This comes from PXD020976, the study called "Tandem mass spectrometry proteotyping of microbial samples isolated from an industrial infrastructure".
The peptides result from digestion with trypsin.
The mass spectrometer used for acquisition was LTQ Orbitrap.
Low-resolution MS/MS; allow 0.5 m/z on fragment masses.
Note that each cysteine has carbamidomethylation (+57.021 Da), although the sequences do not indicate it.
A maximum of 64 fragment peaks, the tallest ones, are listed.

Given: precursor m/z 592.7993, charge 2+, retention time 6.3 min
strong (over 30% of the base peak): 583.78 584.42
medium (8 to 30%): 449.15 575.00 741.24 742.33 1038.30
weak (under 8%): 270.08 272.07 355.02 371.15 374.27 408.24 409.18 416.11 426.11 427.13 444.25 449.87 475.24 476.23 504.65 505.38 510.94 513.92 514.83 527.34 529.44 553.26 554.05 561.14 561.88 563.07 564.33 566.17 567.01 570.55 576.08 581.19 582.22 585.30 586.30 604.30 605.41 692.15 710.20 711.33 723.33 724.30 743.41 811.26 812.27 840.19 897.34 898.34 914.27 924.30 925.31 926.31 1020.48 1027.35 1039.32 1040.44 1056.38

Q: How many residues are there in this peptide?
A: The peptide is 11 residues long.

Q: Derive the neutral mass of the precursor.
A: (m/z − 1.00728) × 2 = 1183.584 Da.

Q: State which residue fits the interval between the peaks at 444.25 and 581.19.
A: Here the gap is 136.94, a match for histidine (H) with its residue mass of 137.06.

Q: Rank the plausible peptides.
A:
- GTEGVHETNLK - 99%

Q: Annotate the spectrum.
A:
- 371.15: y(6)^2+
- 416.11: a(5)
- 426.11: b(5)-H2O
- 427.13: b(5)-H2O iso1
- 444.25: b(5)
- 449.15: y(8)^2+
- 475.24: y(4)
- 476.23: y(4) iso1
- 513.92: y(9)^2+
- 553.26: a(6)
- 581.19: b(6)
- 582.22: b(6) iso1
- 583.78: precursor-H2O^2+
- 604.30: y(5)
- 605.41: y(5) iso1
- 710.20: b(7)
- 711.33: b(7) iso1
- 741.24: y(6)
- 742.33: y(6) iso1
- 811.26: b(8)
- 812.27: b(8) iso1
- 925.31: b(9)
- 926.31: b(9) iso1
- 1038.30: b(10)
- 1039.32: b(10) iso1

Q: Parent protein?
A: Large ribosomal subunit protein bL35 (rpmI, B2UGJ6, Ralstonia pickettii), residues 46 to 56.